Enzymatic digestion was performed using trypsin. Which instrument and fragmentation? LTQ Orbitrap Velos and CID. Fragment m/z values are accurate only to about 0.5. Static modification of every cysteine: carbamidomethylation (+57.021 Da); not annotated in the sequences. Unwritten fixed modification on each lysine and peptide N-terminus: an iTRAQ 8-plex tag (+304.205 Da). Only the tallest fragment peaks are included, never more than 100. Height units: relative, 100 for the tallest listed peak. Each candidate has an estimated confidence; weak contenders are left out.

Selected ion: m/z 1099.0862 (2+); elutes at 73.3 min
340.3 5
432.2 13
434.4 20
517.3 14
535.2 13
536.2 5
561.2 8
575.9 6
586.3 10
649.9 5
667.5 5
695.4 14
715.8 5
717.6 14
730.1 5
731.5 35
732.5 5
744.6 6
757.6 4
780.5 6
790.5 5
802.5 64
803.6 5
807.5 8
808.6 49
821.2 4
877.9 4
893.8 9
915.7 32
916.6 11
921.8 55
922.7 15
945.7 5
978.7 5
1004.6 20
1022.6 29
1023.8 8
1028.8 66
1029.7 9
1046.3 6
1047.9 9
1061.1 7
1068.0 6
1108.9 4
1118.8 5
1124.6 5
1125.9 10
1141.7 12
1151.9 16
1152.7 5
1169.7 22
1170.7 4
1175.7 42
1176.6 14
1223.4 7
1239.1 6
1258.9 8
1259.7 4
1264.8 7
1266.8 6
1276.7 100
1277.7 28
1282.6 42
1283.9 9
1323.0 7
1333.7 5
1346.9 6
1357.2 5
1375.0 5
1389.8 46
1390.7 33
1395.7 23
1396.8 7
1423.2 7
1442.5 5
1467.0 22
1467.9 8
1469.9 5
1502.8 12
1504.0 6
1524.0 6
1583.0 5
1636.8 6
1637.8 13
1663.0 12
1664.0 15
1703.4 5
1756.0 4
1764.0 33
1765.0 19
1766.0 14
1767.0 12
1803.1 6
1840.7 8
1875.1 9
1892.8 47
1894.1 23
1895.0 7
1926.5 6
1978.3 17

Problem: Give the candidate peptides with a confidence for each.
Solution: ETCLITFLLAGIECPR
Conf.: very strong, 99%
Next best: n/a

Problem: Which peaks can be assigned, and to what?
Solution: 432.2 is y3, 434.4 is b1, 517.3 is b2-H2O, 535.2 is b2, 536.2 is b2 isotope, 561.2 is y4, 667.5 is a3, 695.4 is b3, 731.5 is y6, 732.5 is y6 isotope, 780.5 is a4, 790.5 is b4-H2O, 802.5 is y7, 803.6 is y7 isotope, 808.6 is b4, 893.8 is a5, 915.7 is y8, 916.6 is y8 isotope, 921.8 is b5, 922.7 is b5 isotope, 1004.6 is b6-H2O, 1022.6 is b6, 1023.8 is b6 isotope, 1028.8 is y9, 1029.7 is y9 isotope, 1141.7 is a7, 1151.9 is b7-H2O, 1169.7 is b7, 1170.7 is b7 isotope, 1175.7 is y10, 1176.6 is y10 isotope, 1258.9 is y11-H2O, 1264.8 is b8-H2O, 1276.7 is y11, 1277.7 is y11 isotope, 1282.6 is b8, 1389.8 is y12, 1390.7 is y12 isotope, 1395.7 is b9, 1396.8 is b9 isotope, 1467.0 is b10, 1467.9 is b10 isotope, 1502.8 is y13, 1524.0 is b11, 1663.0 is y14, 1764.0 is y15, 1765.0 is y15 isotope

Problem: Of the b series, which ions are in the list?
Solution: b1, b2, b3, b4, b5, b6, b7, b8, b9, b10 and b11.

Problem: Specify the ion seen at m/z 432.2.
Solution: Ion y3 is the peak at m/z 432.2: the last 3 residues (CPR), charge 1+.